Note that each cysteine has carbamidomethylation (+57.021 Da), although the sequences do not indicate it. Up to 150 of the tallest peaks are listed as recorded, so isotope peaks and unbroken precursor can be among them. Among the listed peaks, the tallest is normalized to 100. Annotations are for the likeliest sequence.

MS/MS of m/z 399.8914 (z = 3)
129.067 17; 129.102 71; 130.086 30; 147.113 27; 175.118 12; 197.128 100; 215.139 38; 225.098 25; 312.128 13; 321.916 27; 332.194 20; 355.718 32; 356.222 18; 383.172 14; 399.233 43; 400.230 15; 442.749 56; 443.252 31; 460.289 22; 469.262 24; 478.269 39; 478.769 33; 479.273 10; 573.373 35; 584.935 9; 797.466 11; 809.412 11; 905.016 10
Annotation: y(1) 147.113; y(4) 332.194; y(5) 460.289; y(6) 573.373; y(7)++ 355.718; y(8) 797.466; y(9)++ 442.749; y(10)++ 478.269; y(1)-H2O 129.102; y(1)-NH3 130.086; y(10)-H2O++ 469.262; a(2) 215.139; internal-GA 129.067; internal-SH 225.098; internal-SSH 312.128; y(7)++ iso1 356.222; y(9)++ iso1 443.252; y(10)++ iso1 478.769; y(10)++ iso2 479.273
Best match: ELASSHLKGGAK
Confidence in the match: 0.99
Alternatives: none found
Modified residues: none
Precursor error: +0.9 ppm
Bonds covered: 8 of 11
Observed mass: 1196.652 Da
Residues the ladder does not order: E1-L2, G9-A11

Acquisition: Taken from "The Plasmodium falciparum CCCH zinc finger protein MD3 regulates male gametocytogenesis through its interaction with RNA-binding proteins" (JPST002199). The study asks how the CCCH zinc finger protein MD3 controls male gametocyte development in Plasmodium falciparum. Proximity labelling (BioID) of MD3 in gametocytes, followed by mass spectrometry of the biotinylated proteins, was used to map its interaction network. Proteolysis was carried out with trypsin. Fragmentation: HCD.